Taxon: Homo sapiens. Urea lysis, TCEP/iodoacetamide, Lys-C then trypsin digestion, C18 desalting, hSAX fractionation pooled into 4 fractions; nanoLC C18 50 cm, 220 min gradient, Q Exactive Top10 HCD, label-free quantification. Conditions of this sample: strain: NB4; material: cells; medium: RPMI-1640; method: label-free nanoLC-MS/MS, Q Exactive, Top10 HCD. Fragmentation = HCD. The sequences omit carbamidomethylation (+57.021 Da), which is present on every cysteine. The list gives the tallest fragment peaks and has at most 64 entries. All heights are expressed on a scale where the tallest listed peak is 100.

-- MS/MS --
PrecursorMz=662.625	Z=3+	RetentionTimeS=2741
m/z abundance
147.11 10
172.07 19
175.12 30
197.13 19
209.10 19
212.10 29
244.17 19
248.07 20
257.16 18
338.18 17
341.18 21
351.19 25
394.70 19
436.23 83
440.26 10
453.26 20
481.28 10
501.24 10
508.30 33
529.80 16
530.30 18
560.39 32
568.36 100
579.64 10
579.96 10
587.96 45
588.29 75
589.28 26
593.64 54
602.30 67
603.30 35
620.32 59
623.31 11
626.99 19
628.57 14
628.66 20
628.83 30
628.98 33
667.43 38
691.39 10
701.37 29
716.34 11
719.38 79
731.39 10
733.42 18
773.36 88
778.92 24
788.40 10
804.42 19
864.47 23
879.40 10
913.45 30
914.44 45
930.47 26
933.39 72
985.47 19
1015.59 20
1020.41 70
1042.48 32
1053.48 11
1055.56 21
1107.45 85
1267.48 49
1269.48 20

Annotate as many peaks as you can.
  175.12 y1+
  209.10 b2+
  248.07 CS internal
  338.18 y2+
  351.19 b8-H2O++
  436.23 b5+
  501.24 y3+
  588.29 y4+
  602.30 b7-H2O+
  620.32 b7+
  691.39 a8+
  701.37 b8-H2O+
  716.34 y5+
  719.38 b8+
  773.36 y6+
  879.40 b9+
  933.39 y7+
  1020.41 y8+
  1053.48 b11+
  1107.45 y9+
  1267.48 y10+

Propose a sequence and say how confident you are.
1) HAVGAPSVCSSCGQSYYR - very strong

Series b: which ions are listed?
b2, b5, b7, b8, b9 and b11.